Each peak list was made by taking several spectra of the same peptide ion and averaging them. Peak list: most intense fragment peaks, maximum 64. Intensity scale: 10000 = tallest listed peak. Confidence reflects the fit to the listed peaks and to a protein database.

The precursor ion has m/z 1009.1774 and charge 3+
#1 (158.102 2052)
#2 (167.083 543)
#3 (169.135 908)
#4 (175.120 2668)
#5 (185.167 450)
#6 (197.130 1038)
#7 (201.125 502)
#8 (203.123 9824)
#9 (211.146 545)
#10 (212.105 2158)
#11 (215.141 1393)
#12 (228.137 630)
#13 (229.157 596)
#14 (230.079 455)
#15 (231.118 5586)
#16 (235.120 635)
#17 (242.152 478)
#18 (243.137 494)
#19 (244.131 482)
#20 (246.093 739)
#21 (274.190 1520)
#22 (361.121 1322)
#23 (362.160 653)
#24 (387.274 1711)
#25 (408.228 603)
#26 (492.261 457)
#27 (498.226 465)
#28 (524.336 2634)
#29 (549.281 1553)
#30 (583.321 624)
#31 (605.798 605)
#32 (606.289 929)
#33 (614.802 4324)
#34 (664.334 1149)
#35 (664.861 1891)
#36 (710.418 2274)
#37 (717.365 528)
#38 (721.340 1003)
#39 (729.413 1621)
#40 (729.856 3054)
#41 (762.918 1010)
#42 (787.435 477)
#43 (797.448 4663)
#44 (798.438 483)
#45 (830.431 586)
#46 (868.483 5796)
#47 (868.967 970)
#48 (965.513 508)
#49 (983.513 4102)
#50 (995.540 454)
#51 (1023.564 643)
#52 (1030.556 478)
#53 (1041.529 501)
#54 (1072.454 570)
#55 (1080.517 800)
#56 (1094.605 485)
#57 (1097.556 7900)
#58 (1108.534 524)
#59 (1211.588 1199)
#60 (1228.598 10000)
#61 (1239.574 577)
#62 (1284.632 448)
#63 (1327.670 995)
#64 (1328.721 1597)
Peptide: SERKFFPGYVLVQM(+15.99)VMNDASWHLVR, probability 90%; or SERKFFP(+15.99)GYVLVQMVMNDASWHLVR, probability 5%
The fragments leave the site open.
Calculated monoisotopic mass: 3024.5102 Da
Explained intensity: 69%
Bond coverage: 11 of 24
Protein match: Transcription termination/antitermination protein NusG (nusG, P0AFG0)
Residues: 60-84
Taxon: Escherichia coli
Order taken from the database: S1-M14
Fragment annotation (first sequence): 1228.60 = y10, 203.12 = internal VM-CO, 1097.56 = y9, 868.48 = y7, 231.12 = internal VM, 797.45 = y6, 614.80 = y10^2, 983.51 = y8, 175.12 = y1, 524.34 = y4, 710.42 = y5, 387.27 = y3, 549.28 = y9^2, 274.19 = y2, 361.12 = internal MND, 664.33 = y11^2, 1327.67 = y11, 606.29 = y10-NH3^2, 1080.52 = y9-NH3, 246.09 = internal MN, 228.14 = internal VQ, 605.80 = y10-H2O^2, 965.51 = y8-H2O, 798.44 = y6 13C, 492.26 = y8^2, 230.08 = internal ND

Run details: The specimen is from Escherichia coli. The method of fragmentation was HCD.